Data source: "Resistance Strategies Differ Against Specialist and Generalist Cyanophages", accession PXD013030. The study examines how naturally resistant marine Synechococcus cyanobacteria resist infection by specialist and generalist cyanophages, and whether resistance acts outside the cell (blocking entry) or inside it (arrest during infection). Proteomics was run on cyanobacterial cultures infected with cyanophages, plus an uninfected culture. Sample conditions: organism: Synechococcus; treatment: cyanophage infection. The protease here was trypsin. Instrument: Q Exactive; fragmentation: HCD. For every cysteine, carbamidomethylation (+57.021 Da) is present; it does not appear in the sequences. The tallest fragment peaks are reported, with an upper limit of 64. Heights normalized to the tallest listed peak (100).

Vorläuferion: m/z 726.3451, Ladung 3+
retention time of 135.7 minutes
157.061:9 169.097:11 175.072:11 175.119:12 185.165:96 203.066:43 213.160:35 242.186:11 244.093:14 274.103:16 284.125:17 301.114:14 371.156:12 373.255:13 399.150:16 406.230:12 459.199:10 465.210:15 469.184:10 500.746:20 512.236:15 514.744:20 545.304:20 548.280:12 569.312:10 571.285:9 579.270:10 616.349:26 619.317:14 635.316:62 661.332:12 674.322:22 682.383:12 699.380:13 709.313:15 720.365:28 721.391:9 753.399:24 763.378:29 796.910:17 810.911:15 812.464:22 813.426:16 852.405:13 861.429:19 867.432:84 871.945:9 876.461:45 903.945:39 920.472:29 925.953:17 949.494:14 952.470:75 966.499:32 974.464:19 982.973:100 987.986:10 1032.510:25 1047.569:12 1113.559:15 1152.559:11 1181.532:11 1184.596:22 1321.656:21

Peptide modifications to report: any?
Yes, it is modified: oxidation on M14.

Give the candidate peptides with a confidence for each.
SDAPADDYRNPVLM(ox)AGDVVR, probability 0.90

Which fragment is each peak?
175.119  y1
373.255  y3
545.304  y5
763.378  y7
876.461  y8
753.399  y13++
810.911  y14++
903.945  y16++
952.470  y17++
635.316  y17+++
987.986  y18++
203.066  b2
274.103  b3
371.156  b4
699.380  y7-CH4SO
812.464  y8-CH4SO
871.945  y16-CH4SO++
920.472  y17-CH4SO++
175.072  a2
244.093  int AGD
284.125  int DAP
399.150  int PADD
Probably mixed in: IVNEEASLHASNVMLYSTAK (3+, m/z 726.37): b2 213.160, y4 406.230, y10 1113.559, y11 1184.596, y12 1321.656